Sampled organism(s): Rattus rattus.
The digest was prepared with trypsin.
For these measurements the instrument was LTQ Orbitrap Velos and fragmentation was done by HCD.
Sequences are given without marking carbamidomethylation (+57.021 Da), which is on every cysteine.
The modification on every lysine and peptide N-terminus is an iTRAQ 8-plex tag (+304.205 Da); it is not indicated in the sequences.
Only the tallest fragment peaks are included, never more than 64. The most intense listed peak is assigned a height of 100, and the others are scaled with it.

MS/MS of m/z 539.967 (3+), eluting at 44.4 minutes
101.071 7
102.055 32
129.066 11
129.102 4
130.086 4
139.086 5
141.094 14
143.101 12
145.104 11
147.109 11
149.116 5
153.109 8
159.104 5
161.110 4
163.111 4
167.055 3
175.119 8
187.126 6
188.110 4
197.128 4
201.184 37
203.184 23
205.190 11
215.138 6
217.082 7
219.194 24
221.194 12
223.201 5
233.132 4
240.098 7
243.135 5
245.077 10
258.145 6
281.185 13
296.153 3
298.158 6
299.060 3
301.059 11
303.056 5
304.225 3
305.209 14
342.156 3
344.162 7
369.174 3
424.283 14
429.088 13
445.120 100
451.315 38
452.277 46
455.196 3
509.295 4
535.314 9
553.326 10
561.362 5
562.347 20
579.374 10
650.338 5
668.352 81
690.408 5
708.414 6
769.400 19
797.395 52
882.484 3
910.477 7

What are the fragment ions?
mz,ion
101.071,imm Q
102.055,imm E
305.209,whole tag
424.283,a1
451.315,y1
452.277,b1
535.314,b2-18
553.326,b2
561.362,y2-18
562.347,y2-17
579.374,y2
650.338,b3-18
668.352,b3
690.408,y3-18
708.414,y3
769.400,a4
797.395,b4
882.484,a5
910.477,b5

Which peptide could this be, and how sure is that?
FTDELEQK (confident, 99%)

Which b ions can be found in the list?
b1, b2, b3, b4 and b5.

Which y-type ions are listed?
y1, y2 and y3.

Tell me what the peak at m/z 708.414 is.
Peak at m/z 708.414, assigned y3: the last 3 residues (EQK), charge 1+.